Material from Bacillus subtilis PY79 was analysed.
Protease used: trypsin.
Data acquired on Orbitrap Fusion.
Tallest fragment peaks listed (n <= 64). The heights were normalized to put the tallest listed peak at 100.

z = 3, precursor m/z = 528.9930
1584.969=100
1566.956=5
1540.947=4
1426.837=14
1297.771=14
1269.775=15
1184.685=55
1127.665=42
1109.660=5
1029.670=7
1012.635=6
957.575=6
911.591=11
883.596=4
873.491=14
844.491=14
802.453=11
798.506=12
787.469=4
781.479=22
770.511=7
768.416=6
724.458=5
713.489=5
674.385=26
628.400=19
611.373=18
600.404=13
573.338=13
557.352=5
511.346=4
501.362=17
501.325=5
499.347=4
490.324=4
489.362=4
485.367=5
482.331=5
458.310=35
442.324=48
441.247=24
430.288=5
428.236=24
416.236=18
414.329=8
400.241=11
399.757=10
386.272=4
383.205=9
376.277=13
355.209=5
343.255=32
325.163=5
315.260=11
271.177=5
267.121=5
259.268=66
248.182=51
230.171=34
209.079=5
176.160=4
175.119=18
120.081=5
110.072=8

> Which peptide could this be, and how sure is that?
[TMT6plex]-RLELGITDGLIR (99%)

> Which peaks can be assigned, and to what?
y1 +R: 175.119
y4 +GLI: 458.310
y5 +D: 573.338
y6 +T: 674.385
y7 +I: 787.469
y8 +G: 844.491
y9 +L: 957.575
b1 +[TMT6plex]-R: 386.272
b3 +LE: 628.400
b5 +LG: 798.506
b5++: 399.757
b6 +I: 911.591
b7 +T: 1012.635
b8 +D: 1127.665
b9 +G: 1184.685
b10 +L: 1297.771
y2-NH3: 271.177
b2-NH3: 482.331
b3-NH3: 611.373
b4-NH3: 724.458
b5-NH3: 781.479
b8-H2O: 1109.660
a3: 600.404
a5: 770.511
a6: 883.596
a10: 1269.775
prec: 1584.969
whole tag: 230.171

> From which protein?
Cystathionine gamma-lyase (mccB, O05394), residues 346 to 357.

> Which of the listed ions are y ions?
y1, y4, y5, y6, y7, y8 and y9.

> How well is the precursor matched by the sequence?
The calculated m/z comes out at 528.9927, for an error of +0.6 ppm.

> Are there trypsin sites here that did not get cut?
It contains 1, located after R1.